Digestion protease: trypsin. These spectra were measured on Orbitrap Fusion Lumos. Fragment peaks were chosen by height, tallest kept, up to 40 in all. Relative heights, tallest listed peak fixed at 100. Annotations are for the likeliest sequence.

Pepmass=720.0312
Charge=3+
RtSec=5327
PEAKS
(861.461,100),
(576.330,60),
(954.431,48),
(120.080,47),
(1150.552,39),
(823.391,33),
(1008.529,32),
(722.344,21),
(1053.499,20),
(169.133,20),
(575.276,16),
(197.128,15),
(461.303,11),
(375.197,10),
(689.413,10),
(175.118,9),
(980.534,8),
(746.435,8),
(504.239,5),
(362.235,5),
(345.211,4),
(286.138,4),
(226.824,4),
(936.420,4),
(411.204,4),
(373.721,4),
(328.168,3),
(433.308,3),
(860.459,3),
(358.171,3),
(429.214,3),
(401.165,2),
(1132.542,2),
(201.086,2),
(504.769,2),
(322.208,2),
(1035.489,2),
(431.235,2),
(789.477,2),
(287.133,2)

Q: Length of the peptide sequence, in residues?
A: Its length is 17 residues.

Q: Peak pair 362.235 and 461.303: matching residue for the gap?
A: That is a gap of 99.068, so it matches valine (V) (residue mass 99.068).

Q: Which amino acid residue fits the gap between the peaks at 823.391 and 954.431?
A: That is a gap of 131.040, so it matches methionine (M) (residue mass 131.040).

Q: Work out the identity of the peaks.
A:
Imm-F	120.080
internal PV-CO	169.133
y1+	175.118
internal PV	197.128
internal AE	201.086
internal DLG	286.138
y2-NH3+	287.133
internal PVM	328.168
y3-NH3+	358.171
b1+	362.235
y3+	375.197
internal DLGD	401.165
internal PVMT	429.214
a2+	433.308
b2+	461.303
y4+	504.239
y5+	575.276
b3+	576.330
b4+	689.413
y6+	722.344
b5+	746.435
y7+	823.391
b6+	861.461
y8-H2O+	936.420
y8+	954.431
a7+	980.534
b7+	1008.529
y9-H2O+	1035.489
y9+	1053.499
y10-H2O+	1132.542
y10+	1150.552

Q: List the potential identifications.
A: (tmtpro)-GVDLGDFPVMTFAEAER (99%)

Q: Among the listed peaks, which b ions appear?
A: b1, b2, b3, b4, b5, b6 and b7.

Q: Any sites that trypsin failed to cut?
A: No.

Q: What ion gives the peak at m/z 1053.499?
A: For m/z 1053.499, the assignment is y9+: the last 9 residues (VMTFAEAER), charge 1+.